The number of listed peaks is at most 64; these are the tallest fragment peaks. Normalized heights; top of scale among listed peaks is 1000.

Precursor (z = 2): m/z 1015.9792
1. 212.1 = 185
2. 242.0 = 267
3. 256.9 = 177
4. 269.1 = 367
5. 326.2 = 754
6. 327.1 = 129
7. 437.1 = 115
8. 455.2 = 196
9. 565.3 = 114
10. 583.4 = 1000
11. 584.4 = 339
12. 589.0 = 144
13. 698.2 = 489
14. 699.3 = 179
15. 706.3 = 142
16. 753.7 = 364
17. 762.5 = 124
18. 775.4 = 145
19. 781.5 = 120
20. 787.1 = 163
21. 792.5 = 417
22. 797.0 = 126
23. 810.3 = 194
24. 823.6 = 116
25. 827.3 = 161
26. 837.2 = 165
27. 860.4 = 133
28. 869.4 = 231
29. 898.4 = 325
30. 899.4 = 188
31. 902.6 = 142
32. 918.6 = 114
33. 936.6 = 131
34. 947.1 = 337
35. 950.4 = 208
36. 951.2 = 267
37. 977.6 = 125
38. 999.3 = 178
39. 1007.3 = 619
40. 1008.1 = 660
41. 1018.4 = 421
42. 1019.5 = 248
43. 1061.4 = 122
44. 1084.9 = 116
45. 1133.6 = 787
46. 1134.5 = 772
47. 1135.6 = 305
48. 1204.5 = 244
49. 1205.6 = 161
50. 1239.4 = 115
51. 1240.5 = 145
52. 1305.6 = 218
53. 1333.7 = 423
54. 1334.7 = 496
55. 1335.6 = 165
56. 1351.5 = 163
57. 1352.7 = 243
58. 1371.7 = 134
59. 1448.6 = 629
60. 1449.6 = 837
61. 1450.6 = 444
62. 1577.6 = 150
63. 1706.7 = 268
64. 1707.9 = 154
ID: LQQQQR(+10.01)PEDAEDGAEGGGK(+8.01) (firm)
Mass error: +0.9 ppm; Cleavages seen: 12 of 18; From protein: RNA cytosine C(5)-methyltransferase NSUN2 (NSUN2, Q08J23); Location: 10-28; Taxon: Homo sapiens; Neutral mass: 2029.944 Da; Order not shown by the fragments: L1-Q2, Q3-R6, P7-E8, G18-K19
Matched peaks: 583.4: y7, 1133.6: b9, 326.2: y4, 1448.6: b12, 1007.3: prec-H2O(2+), 698.2: y8, 1333.7: b11, 1018.4: b8, 792.5: b6, 269.1: y3, 753.7: b13(2+), 584.4: y7 isotope, 898.4: y10, 242.0: b2, 1019.5: b8 isotope, 1204.5: b10, 1305.6: a11, 455.2: y5, 810.3: y9-NH3, 899.4: y10 isotope, 212.1: y2, 699.3: y8 isotope, 827.3: y9, 1205.6: b10 isotope, 775.4: b6-NH3, 1239.4: y13, 565.3: y7-H2O

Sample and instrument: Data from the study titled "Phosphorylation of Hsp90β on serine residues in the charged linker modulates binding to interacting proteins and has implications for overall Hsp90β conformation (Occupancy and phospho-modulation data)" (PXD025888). Organism of origin: Homo sapiens. Which instrument? Orbitrap Fusion. MS2 resolution: low (0.5 m/z tolerance).